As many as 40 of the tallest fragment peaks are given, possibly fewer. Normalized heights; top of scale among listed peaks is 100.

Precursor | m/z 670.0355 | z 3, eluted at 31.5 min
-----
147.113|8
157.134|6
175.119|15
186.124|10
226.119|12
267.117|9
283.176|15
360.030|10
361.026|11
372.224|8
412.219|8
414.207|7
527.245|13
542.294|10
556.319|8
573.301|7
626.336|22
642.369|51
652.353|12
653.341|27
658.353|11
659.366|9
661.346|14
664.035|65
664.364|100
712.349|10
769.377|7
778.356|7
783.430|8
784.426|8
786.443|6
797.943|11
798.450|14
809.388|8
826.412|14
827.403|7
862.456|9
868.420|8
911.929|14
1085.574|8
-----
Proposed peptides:
1) QREPQKRPEEEVLTLR | 90%
Modified residues: none; Calculated monoisotopic mass: 2007.0861 Da; Bond coverage: 4 of 15; Protein match: Eukaryotic translation initiation factor 5B (Eif5b, Q05D44); Order not shown by the fragments: Q1-R2, P4-R7, P8-L15
What each peak is:
prec-NH3+++	664.364
prec-H2O+++	664.035
y1	175.119
y13++ isotope	798.450
y13++	797.943
y3-H2O++	186.124
y14++	862.456
y9	1085.574
y3-NH3	372.224
b3	414.207

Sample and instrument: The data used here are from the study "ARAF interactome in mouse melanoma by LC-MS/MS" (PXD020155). Sample: Mus musculus. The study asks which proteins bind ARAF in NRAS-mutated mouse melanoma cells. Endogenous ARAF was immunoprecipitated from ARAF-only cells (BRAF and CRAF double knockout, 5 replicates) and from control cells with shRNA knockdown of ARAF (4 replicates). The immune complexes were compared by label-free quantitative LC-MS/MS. Sample details: strain: NRAS-mutated mouse melanoma cells; material: cultured melanoma cells; medium: HAM F-12 with 10% fetal bovine serum; extract: anti-ARAF immunoprecipitation, on-bead tryptic digest. Digestion: trypsin. Acquisition details: instrument Q Exactive HF-X, fragmentation HCD.